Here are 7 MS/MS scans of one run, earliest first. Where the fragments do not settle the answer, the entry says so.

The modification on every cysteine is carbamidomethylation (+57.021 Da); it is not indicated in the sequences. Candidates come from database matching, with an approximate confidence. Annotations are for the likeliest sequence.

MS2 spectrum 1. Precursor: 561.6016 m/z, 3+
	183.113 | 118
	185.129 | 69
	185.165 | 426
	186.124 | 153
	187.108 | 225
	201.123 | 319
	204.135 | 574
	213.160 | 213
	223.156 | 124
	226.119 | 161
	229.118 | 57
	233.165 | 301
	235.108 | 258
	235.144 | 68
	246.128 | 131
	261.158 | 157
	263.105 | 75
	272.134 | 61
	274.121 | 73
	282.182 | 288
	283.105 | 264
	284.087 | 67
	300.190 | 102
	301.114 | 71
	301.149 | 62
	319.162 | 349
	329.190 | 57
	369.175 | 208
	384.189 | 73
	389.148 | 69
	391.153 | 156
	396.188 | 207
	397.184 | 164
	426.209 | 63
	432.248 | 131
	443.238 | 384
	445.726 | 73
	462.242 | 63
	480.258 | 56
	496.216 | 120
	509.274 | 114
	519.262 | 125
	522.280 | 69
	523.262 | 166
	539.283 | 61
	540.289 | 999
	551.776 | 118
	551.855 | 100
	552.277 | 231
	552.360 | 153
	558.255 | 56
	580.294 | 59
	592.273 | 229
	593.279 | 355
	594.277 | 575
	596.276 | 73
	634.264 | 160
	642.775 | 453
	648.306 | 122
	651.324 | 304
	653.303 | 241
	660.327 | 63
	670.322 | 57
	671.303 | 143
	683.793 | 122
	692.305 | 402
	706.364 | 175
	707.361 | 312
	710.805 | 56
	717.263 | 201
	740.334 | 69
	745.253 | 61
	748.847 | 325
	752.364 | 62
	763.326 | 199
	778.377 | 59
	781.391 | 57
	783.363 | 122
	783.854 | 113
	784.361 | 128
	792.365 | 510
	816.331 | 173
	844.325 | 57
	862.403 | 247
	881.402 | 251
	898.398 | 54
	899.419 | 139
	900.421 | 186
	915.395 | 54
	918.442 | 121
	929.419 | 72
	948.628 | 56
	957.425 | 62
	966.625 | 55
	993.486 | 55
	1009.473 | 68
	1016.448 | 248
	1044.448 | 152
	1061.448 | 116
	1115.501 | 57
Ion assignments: 187.108: b2 | 272.134: y2-NH3 | 282.182: b3-H2O | 300.190: b3 | 426.209: y4-NH3 | 443.238: y4 | 523.262: y5-NH3 | 540.289: y5 | 634.264: y11-NH3++ | 642.775: y11++ | 683.793: y12-NH3++ | 692.305: y12++ | 740.334: y13-NH3++ | 748.847: y13++ | 783.363: y14-H2O++ | 783.854: y14-NH3++ | 784.361: y14-NH3++ iso1 | 792.365: y14++
Peptide call: VSLVYGQMNEPPGNR + a sodium ion in place of a proton (+21.982 Da) (site open)
Confidence in the match: 0.40
Also possible: none close

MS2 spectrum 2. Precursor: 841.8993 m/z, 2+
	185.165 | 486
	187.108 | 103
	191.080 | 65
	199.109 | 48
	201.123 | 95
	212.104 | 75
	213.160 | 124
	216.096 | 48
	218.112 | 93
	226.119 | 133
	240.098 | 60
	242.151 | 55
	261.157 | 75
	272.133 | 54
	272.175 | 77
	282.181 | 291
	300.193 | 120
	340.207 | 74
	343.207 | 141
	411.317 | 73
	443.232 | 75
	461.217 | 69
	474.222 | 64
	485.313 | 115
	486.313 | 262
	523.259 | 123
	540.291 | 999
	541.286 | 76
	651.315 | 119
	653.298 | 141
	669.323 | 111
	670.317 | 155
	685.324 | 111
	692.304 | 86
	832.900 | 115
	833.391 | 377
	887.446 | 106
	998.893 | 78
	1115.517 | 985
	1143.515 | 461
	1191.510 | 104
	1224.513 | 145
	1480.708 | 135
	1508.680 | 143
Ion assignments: 187.108: b2 | 272.133: y2-NH3 | 282.181: b3-H2O | 300.193: b3 | 443.232: y4 | 523.259: y5-NH3 | 540.291: y5 | 692.304: y12++ | 832.900: precursor-H2O++ | 833.391: precursor-NH3++ | 1115.517: a10 | 1143.515: b10 | 1508.680: b14
Peptide call: VSLVYGQMNEPPGNR plus a sodium ion in place of a proton (+21.982 Da), site not determined
Confidence in the match: 0.35
Also possible: none close

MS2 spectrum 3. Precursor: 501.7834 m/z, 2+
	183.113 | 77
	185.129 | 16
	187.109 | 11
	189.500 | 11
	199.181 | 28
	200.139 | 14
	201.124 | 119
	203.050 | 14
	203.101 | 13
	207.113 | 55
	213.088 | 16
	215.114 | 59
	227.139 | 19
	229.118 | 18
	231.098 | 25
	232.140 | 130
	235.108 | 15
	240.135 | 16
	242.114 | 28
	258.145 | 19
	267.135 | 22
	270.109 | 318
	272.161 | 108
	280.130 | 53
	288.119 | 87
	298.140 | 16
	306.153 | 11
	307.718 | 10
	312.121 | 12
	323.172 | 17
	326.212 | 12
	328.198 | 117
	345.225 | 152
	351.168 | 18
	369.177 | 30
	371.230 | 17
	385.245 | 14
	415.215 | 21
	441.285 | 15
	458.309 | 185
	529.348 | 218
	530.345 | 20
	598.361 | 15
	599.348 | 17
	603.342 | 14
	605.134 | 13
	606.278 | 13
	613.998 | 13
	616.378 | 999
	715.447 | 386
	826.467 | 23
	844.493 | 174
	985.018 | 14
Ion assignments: 185.129: internal AL | 187.109: internal VS | 201.124: internal EV-CO | 203.101: internal TE-CO | 213.088: internal TE-H2O | 215.114: y2-NH3 | 229.118: internal EV | 231.098: internal TE | 232.140: y2 | 240.135: internal VSA-H2O | 258.145: internal VSA | 270.109: b3-H2O | 272.161: internal SAL | 288.119: b3 | 328.198: y3-NH3 | 345.225: y3 | 369.177: b4-H2O | 371.230: internal VSAL | 385.245: internal SALL | 441.285: y4-NH3 | 458.309: y4 | 529.348: y5 | 598.361: y6-H2O | 599.348: y6-NH3 | 616.378: y6 | 715.447: y7 | 844.493: y8
Peptide call: GTEVSALLGR
Confidence in the match: 0.99
Also possible: none close
Molecular formula: C42H75N13O15
Share of listed intensity explained: 85%
Residues the ladder does not order: G1-T2, G9-R10

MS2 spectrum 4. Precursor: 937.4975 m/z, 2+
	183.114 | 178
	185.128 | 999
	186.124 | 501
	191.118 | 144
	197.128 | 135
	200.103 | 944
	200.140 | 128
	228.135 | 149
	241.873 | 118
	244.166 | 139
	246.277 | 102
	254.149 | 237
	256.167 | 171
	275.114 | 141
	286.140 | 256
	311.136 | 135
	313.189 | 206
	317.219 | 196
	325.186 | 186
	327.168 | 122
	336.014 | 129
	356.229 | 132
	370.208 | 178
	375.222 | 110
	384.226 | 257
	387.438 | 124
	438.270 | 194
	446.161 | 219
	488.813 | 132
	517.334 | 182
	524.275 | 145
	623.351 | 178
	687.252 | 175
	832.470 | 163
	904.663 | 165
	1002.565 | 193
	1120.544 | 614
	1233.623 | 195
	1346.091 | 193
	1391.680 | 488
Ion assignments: 185.128: b2 | 256.167: b3 | 313.189: internal IAQ | 317.219: y3 | 356.229: a4 | 384.226: b4 | 517.334: y5 | 623.351: b7-H2O | 1120.544: y11 | 1233.623: y12 | 1391.680: y14
Peptide call: AIAQVGTISANSDETVGKL
Confidence in the match: 0.90
Also possible: none close
Molecular formula: C79H136N22O30
Share of listed intensity explained: 39%
Residues the ladder does not order: A1-I2, G6-T7, S9-E14, T15-V16, G17-L19

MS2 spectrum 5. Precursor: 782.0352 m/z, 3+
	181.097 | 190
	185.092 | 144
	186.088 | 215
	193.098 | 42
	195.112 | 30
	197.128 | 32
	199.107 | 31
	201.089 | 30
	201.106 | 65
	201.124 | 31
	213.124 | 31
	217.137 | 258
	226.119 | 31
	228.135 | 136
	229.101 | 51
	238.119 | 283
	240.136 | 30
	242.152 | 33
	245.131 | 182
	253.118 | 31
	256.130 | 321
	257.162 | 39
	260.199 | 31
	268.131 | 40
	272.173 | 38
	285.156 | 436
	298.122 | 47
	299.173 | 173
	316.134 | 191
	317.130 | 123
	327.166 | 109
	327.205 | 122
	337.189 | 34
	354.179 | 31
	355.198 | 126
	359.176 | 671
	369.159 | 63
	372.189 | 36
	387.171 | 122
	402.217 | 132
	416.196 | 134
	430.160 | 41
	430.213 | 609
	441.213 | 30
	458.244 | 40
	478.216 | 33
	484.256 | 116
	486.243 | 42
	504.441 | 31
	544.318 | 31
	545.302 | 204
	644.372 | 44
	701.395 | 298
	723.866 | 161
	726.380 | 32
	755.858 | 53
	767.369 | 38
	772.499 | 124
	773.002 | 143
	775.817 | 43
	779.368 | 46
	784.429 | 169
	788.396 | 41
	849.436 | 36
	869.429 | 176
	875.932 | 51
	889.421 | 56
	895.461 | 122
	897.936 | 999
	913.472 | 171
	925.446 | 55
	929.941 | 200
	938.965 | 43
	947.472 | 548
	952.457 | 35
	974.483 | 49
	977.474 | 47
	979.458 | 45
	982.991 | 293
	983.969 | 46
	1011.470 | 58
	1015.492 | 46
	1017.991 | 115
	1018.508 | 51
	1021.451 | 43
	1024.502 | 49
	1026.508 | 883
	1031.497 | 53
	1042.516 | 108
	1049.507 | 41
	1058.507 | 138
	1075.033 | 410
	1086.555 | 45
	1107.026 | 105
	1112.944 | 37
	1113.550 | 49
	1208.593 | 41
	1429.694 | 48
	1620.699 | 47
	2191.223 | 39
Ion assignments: 201.106: a2 | 229.101: b2 | 298.122: b3-H2O | 316.134: b3 | 359.176: a4 | 369.159: b4-H2O | 387.171: b4 | 458.244: a5 | 486.243: b5 | 545.302: y4 | 644.372: y5 | 701.395: y6 | 723.866: y13-CH4SO++ | 755.858: y13++ | 784.429: y7-CH4SO | 897.936: y16-CH4SO++ | 913.472: y8-CH4SO | 929.941: y16++ | 947.472: y17-CH4SO++ | 977.474: y8 | 979.458: y17++ | 1026.508: y19-CH4SO++ | 1049.507: y19-H2O++ | 1058.507: y19++ | 1075.033: y20-CH4SO++ | 1107.026: y20++
Peptide call: MPSAVGYQPTLAEEM[+15.9949]GVLQER with a sodium ion in place of a proton (+21.982 Da); the site is not settled
Confidence in the match: 0.40
Also possible: none close

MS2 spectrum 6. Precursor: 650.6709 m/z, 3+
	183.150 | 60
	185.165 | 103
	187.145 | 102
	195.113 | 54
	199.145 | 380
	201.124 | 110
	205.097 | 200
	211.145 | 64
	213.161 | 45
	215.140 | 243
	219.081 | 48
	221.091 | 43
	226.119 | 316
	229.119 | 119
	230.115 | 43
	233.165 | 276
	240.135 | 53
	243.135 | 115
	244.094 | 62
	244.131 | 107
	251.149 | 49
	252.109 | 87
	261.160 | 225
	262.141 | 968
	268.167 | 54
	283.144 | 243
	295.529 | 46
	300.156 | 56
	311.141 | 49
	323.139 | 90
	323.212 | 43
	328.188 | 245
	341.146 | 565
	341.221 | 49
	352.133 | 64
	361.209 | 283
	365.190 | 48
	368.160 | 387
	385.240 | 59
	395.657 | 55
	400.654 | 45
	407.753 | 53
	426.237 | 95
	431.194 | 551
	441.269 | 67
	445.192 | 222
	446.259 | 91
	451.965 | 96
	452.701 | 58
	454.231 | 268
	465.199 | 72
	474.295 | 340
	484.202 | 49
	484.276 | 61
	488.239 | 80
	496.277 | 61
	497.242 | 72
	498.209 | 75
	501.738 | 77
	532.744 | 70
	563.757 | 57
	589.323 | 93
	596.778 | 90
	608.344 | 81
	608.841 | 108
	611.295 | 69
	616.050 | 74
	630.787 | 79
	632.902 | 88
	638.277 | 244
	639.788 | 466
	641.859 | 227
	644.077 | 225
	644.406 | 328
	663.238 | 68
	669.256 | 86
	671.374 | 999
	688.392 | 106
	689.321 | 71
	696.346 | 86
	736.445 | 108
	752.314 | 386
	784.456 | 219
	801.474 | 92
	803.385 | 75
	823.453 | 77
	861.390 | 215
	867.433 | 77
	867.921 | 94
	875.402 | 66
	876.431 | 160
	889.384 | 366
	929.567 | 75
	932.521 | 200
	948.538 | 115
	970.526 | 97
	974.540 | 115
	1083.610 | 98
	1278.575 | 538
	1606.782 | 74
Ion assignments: 199.145: b2 | 244.131: y2-H2O | 262.141: y2 | 268.167: b3-H2O | 328.188: internal LVD | 361.209: y3 | 441.269: internal LVDL | 445.192: b9++ | 474.295: y4 | 501.738: b10++ | 589.323: y5 | 638.277: b7 | 671.374: y6-NH3 | 688.392: y6 | 752.314: b8 | 784.456: y7-NH3 | 801.474: y7 | 861.390: a9 | 867.433: y16-H2O++ | 867.921: y16-NH3++ | 876.431: y16++ | 889.384: b9 | 948.538: y8
Peptide call: VVSGGTDNHLFLVDLVDK with a sodium ion in place of a proton (+21.982 Da) (unlocalised)
Confidence in the match: 0.90
Also possible: none close

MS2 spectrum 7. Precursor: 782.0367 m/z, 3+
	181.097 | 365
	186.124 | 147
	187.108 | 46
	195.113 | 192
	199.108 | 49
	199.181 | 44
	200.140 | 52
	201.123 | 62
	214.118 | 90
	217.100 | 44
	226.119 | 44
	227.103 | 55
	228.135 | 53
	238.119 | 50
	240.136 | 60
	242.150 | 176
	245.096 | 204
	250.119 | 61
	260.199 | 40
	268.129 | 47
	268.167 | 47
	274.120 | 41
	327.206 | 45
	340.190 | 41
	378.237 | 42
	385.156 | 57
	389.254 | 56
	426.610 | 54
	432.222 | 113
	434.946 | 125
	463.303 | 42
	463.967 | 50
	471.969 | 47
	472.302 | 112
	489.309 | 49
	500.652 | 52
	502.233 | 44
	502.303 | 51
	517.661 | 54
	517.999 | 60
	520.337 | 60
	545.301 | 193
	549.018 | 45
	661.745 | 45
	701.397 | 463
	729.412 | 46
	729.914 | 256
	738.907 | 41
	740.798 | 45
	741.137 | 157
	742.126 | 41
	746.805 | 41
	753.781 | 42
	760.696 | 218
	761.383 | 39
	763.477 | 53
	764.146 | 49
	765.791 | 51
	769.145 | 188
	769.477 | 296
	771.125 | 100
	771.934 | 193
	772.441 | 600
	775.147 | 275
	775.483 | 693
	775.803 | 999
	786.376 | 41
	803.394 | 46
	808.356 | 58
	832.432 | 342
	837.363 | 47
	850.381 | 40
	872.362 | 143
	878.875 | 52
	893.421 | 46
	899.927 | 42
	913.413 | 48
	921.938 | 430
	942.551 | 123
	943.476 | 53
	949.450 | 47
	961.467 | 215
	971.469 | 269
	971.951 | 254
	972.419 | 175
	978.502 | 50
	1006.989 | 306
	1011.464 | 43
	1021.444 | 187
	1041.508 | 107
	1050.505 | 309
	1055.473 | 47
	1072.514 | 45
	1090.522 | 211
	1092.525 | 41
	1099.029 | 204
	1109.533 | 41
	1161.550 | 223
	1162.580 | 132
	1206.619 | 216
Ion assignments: 181.097: b2-CH4SO | 217.100: a2 | 228.135: internal AVG | 245.096: b2 | 268.129: b3-CH4SO | 385.156: b4-H2O | 432.222: y3 | 502.233: b5 | 545.301: y4 | 701.397: y6 | 786.376: b8-CH4SO | 803.394: y14-NH3++ | 832.432: y7 | 850.381: b8 | 893.421: y15++ | 913.413: y16-NH3++ | 921.938: y16++ | 943.476: y8-H2O | 961.467: y8 | 971.469: y17++ | 1006.989: y18++ | 1041.508: y19-H2O++ | 1050.505: y19++ | 1090.522: y20-NH3++ | 1099.029: y20++ | 1161.550: b11
Peptide call: M[+15.9949]PSAVGYQPTLAEEMGVLQER, carrying a sodium ion in place of a proton (+21.982 Da) at an undetermined site
Confidence in the match: 0.90
Also possible: none close

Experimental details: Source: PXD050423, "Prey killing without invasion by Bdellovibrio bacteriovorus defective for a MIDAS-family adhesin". Recorded for this sample: organism: Escherichia coli prey with Bdellovibrio bacteriovorus predator; strain: B. bacteriovorus HD100 Δbd0875 on E. coli S17-1; material: empty bdelloplasts enriched by Percoll gradient; genotype: predator deletion of bd0875 (MIDAS adhesin). enzyme=trypsin. Spectra were recorded on Q Exactive using HCD fragmentation.